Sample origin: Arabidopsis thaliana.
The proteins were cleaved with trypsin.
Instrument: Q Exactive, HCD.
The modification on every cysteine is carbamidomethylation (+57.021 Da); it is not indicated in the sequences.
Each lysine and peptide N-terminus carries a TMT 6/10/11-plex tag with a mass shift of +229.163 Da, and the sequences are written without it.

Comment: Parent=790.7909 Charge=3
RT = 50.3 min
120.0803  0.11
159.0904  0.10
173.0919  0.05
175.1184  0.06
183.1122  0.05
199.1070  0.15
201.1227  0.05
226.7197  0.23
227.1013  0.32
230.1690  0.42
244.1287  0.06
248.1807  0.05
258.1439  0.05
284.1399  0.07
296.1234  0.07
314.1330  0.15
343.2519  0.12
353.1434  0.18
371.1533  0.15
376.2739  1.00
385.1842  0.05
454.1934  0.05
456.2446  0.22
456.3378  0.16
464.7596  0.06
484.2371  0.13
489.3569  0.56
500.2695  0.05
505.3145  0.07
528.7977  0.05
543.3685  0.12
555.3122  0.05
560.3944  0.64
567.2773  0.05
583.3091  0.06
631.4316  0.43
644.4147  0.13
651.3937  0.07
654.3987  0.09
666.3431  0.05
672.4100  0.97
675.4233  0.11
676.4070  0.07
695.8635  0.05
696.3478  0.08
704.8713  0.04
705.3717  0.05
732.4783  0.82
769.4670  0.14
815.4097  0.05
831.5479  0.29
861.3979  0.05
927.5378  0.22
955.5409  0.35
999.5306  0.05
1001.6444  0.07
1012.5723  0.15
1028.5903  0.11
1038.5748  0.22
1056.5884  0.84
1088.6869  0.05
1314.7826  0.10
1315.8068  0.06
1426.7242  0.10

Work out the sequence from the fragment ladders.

The precursor at m/z 790.7909 with charge 3+ has a neutral mass of 2369.351 Da.

y ions in order from the C-terminus, measured from water plus a proton (19.018):
y1 376.2739: +357.2561 = K(+229.16)
y2 489.3569: +113.0830 = L/I
y3 560.3944: +71.0375 = A
y4 631.4316: +71.0372 = A
y5 732.4783: +101.0467 = T
y6 831.5479: +99.0696 = V
y8 1001.6444: +170.0965 = a mass that would fit A + V, or G + L/I
y9 1088.6869: +87.0425 = S
y11 1314.7826: +226.0957 = a mass that would fit E + P
From the last y ion up to MH+: 1055.58 = an open gap

The b ions, taken from the N-terminus, build up from a proton (1.007):
b1 343.2519: +342.2446 = L/I with the terminal +229.16
b2 456.3378: +113.0859 = L/I
b3 543.3685: +87.0307 = S
b4 672.4100: +129.0415 = E
b5 769.4670: +97.0570 = P
b6 955.5409: +186.0739 = W
b7 1056.5884: +101.0475 = T
b ion 1426.7242: +370.1358 = an open gap

Joining the ladders at b 1426.7242 and y 1001.6444: 57.00 = G
Joining the ladders at b 1426.7242 and y 831.5479: 113.09 = L/I

What the steps support is LLSEPWT(226.0957 Da)SGLVTAALK; they leave the rest open. Any L could be I.

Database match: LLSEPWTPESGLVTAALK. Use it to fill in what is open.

226.0957: PE, 226.095 by calculation
Its calculated mass is 2369.361 Da, and the precursor gives 2369.351.

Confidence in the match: firm, 99%
Interpreted peaks: immonium W at 159.0904 | TA internal at 173.0919 | LS-H2O internal at 183.1122 | TP internal at 199.1070 | LS internal at 201.1227 | EP internal at 227.1013 | intact tag at 230.1690 | TAA internal at 244.1287 | SGL internal at 258.1439 | PW internal at 284.1399 | SEP-H2O internal at 296.1234 | SEP internal at 314.1330 | b1 at 343.2519 | PESG internal at 371.1533 | y1 at 376.2739 | PWT internal at 385.1842 | b2 at 456.3378 | PESGL internal at 484.2371 | y2 at 489.3569 | b3 at 543.3685 | y3 at 560.3944 | PESGLV internal at 583.3091 | y4 at 631.4316 | a4 at 644.4147 | b4-H2O at 654.3987 | b4 at 672.4100 | y5 at 732.4783 | b5 at 769.4670 | y6 at 831.5479 | a6 at 927.5378 | b6 at 955.5409 | y8 at 1001.6444 | a7 at 1028.5903 | b7-H2O at 1038.5748 | b7 at 1056.5884 | y9 at 1088.6869 | y11 at 1314.7826 | y11 iso1 at 1315.8068 | b11 at 1426.7242